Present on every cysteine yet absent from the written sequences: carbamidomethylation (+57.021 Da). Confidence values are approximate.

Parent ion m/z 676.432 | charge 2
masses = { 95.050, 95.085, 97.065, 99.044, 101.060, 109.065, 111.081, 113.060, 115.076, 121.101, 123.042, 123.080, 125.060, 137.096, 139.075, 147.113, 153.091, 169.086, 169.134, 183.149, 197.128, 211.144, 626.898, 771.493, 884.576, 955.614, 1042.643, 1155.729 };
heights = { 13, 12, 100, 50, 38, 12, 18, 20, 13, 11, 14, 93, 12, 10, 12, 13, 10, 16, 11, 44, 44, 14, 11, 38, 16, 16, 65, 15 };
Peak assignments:
y1	147.113
y7	771.493
y8	884.576
y9	955.614
y10	1042.643
y11	1155.729
y12^2+	626.898
b2	197.128
a2	169.134
Best match: VPLSAIILVDAIK, almost certain
Modified residues: none; Elemental formula: C64H114N14O17; Theoretical neutral mass: 1350.8486 Da; Matched intensity: 31%; Cleavages seen: 7 of 12; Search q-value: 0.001; Observed mass: 1350.849 Da

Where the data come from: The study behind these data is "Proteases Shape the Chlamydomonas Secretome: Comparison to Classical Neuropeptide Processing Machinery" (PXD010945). Taxonomy: Chlamydomonas reinhardtii. Conditions of this sample: material: soluble secretome of mating gametes; extract: SDS-PAGE gel slice, tryptic digest. Protein cleavage by trypsin. Instrument for these spectra: Orbitrap Fusion.